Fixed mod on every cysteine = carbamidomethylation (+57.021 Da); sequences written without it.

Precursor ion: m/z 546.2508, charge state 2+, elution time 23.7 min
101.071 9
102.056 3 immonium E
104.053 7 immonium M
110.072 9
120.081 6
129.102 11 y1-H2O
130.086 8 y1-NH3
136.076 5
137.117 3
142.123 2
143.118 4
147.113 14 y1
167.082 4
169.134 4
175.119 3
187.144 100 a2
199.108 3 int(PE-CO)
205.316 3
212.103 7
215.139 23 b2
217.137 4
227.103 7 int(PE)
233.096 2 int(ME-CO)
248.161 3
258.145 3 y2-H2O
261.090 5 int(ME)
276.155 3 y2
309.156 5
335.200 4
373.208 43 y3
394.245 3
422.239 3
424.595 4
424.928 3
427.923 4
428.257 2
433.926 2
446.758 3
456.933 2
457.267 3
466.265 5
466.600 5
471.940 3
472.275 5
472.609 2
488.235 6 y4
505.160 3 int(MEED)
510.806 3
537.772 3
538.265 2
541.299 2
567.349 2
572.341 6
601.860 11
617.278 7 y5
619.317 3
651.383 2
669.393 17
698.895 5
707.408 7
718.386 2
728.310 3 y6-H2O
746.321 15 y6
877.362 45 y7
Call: TLMEEDPEK [99%]
Molecular formula: C45H74N10O19S
Mass error: +1.7 ppm
Matched intensity: 63%
Bonds covered: 7 of 8
Observed mass: 1090.487 Da

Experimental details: The sample analysed here came from Homo sapiens. Conditions of this sample: strain: HEK293; material: cells; method: SILAC labelling; fraction: 05. Protease: trypsin. Fragmentation was done with HCD.